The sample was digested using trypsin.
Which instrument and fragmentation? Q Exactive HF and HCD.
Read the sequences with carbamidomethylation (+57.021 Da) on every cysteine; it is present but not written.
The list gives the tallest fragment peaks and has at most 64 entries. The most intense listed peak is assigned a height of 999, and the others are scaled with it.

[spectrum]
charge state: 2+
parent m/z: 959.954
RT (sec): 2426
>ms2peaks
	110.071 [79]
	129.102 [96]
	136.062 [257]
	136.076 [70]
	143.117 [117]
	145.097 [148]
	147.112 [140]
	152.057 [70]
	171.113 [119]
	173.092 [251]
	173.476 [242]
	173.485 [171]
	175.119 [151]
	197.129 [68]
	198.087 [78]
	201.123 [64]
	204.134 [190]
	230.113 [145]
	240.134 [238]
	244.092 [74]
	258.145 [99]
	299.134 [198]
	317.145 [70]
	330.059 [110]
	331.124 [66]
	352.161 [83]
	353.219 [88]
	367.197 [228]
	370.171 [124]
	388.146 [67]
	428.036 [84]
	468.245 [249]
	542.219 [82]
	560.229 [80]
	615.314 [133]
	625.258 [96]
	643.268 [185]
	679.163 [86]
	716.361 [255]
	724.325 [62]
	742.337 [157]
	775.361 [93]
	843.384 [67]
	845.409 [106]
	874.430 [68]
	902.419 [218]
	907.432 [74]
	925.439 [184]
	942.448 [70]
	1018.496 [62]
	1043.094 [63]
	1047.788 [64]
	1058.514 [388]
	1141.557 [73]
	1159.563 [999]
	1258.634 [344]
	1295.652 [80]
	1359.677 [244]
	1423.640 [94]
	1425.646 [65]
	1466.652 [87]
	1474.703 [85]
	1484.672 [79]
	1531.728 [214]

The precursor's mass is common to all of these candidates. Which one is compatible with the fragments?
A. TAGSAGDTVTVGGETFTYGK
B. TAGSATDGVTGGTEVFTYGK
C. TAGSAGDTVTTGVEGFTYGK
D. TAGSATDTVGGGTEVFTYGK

Answer: A

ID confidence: 99%
Ions assigned:
- y1, 147.112
- y2, 204.134
- y3, 367.197
- y4, 468.245
- y5, 615.314
- y6, 716.361
- y7, 845.409
- y8, 902.419
- y10, 1058.514
- y11, 1159.563
- y12, 1258.634
- y13, 1359.677
- y14, 1474.703
- y15, 1531.728
- b2, 173.092
- b3, 230.113
- b4, 317.145
- b7, 560.229
- y1-H2O, 129.102
- y11-H2O, 1141.557
- b4-H2O, 299.134
- b5-H2O, 370.171
- b7-H2O, 542.219
- b8-H2O, 643.268
- b9-H2O, 742.337
- b10-H2O, 843.384
- b11-H2O, 942.448
- a2, 145.097
- internal-TV, 201.123
- internal-TVG-H2O, 240.134
- internal-AGD, 244.092
- internal-TVG, 258.145
- internal-SAGD, 331.124
- imm. Y, 136.076